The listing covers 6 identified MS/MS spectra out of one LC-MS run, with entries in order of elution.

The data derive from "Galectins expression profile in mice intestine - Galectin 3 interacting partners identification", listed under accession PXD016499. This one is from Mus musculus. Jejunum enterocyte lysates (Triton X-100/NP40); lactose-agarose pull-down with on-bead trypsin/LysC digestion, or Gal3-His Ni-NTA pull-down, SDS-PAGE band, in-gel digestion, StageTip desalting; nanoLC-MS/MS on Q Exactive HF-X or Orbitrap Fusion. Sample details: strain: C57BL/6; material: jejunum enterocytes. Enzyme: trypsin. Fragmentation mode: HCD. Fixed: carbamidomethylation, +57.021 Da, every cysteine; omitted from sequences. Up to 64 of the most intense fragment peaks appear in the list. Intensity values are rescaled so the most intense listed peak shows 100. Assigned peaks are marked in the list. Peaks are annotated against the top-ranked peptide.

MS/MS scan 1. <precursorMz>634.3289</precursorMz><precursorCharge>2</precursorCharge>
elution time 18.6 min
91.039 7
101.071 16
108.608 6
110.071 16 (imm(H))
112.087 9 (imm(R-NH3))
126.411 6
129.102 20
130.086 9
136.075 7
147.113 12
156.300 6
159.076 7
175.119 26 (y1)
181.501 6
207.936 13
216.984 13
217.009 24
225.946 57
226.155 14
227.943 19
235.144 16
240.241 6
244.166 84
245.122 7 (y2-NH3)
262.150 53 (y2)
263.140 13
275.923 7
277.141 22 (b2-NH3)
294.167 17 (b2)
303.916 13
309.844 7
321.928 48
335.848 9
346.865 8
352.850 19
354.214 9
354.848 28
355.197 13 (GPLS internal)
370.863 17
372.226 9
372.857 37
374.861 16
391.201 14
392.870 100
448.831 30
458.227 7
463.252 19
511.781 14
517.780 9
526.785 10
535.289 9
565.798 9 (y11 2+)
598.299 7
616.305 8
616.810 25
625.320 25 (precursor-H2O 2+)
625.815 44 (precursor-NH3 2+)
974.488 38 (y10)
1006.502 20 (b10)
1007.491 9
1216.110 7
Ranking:
1) HRGPLSASAESR | fairly confident, 90%
Modified residues: none; Calculated mass: 1266.6429 Da; Protein match: Small ribosomal subunit protein uS9m (Mrps9, Q9D7N3)

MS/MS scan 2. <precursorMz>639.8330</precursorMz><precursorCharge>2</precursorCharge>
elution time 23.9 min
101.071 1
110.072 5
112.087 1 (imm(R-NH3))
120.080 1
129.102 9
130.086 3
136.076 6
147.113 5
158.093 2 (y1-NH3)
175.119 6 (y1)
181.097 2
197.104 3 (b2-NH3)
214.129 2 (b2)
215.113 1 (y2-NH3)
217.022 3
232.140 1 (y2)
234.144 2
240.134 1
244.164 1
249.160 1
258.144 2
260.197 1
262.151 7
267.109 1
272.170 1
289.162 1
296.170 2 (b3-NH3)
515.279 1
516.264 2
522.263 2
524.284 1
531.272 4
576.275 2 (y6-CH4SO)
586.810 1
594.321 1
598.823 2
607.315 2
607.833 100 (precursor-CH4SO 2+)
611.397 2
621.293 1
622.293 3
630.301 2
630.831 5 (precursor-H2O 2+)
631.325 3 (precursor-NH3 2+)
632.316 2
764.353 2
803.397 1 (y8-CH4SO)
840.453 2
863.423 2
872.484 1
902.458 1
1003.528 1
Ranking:
1) GRVVNISSSM[Oxidation]GR | fairly confident, 90%
Modified residues: oxidation on M10; Calculated mass: 1277.6510 Da; Protein match: Retinol dehydrogenase 7 (Rdh7, O88451)

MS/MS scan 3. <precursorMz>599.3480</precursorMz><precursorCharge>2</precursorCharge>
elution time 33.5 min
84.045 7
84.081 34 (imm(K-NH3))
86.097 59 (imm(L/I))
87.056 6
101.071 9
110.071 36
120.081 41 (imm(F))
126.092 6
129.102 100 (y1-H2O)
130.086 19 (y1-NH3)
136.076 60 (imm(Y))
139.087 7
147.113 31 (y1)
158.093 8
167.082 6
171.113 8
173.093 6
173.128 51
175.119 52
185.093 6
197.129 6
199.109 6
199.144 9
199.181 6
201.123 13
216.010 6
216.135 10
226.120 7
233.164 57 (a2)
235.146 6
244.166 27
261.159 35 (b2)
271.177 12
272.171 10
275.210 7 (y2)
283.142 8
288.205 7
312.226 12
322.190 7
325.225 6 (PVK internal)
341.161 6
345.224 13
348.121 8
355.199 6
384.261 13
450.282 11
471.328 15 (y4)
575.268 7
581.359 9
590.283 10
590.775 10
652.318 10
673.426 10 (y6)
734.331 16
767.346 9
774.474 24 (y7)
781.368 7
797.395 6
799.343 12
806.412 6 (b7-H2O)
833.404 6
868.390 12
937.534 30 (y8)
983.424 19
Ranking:
1) IFYTTTPVKK | confident, 99%
Modified residues: none; Calculated mass: 1196.6805 Da; Protein match: Endoribonuclease LACTB2 (Lactb2, Q99KR3)

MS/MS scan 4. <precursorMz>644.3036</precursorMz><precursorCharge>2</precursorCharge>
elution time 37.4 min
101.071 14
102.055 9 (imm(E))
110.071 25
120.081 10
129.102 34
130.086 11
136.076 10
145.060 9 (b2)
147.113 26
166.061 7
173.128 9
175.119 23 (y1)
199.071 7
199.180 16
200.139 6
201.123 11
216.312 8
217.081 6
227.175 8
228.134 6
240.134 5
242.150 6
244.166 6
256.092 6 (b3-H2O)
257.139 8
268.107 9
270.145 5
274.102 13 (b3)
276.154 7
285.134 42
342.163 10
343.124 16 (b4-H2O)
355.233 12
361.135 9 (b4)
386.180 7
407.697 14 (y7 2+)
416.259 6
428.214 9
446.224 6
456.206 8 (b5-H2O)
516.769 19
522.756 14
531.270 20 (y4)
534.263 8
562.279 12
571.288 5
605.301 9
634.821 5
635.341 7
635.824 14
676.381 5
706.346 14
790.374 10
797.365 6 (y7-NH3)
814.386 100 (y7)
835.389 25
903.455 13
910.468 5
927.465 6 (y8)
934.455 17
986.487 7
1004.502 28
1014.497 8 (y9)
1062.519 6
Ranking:
1) SGESLPADCPVR | confident, 99%
Modified residues: only the fixed ones; Calculated mass: 1286.5925 Da; Protein match: E3 ubiquitin-protein ligase RNF213 (Rnf213, E9Q555)

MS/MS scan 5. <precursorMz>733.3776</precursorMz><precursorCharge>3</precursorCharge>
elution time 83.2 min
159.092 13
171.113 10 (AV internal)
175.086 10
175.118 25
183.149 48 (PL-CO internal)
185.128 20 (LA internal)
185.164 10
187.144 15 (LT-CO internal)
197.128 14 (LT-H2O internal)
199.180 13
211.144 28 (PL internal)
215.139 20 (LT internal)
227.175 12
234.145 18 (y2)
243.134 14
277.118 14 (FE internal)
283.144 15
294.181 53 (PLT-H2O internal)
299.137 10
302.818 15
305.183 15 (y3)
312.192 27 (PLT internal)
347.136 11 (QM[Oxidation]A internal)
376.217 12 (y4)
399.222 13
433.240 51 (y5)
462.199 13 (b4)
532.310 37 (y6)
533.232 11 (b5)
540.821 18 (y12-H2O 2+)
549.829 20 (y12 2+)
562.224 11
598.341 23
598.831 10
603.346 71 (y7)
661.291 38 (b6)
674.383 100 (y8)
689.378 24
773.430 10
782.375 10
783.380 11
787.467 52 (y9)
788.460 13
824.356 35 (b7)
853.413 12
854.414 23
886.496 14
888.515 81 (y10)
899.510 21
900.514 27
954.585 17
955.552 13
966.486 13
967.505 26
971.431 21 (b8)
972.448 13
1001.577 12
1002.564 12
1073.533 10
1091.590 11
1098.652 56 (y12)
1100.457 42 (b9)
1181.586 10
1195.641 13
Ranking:
1) VSQM[Oxidation]AQYFEPLTLAAVGAASK | confident, 99%
Modified residues: oxidation on M4; Calculated mass: 2197.1089 Da; Protein match: Talin-1 (Tln1, P26039)

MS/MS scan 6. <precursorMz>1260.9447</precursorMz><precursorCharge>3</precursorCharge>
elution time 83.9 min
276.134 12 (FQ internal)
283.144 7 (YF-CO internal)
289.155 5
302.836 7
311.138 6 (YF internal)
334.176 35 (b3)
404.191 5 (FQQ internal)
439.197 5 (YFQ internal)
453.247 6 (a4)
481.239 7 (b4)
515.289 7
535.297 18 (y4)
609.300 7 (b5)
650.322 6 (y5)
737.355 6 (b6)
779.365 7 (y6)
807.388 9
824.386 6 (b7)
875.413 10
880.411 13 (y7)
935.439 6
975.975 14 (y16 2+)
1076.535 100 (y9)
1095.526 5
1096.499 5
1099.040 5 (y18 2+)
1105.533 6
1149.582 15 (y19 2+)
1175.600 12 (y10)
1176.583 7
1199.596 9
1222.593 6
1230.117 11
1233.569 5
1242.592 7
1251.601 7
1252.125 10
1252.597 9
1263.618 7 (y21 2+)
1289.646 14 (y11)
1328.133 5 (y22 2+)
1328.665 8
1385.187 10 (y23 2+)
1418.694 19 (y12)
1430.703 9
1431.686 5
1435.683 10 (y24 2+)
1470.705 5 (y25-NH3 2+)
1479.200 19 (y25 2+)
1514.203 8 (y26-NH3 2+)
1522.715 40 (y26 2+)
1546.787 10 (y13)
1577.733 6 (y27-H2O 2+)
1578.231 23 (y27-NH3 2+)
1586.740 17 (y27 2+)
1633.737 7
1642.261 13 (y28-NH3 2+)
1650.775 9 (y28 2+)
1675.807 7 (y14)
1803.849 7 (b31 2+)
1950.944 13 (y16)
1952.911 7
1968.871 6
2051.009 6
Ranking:
1) GLYFQQSSTNEEVTFVFQEKENVPVTEDNFVR | confident, 99%
Modified residues: none; Calculated mass: 3779.7955 Da; Protein match: Quinone oxidoreductase-like protein 1 (Cryzl1, Q921W4)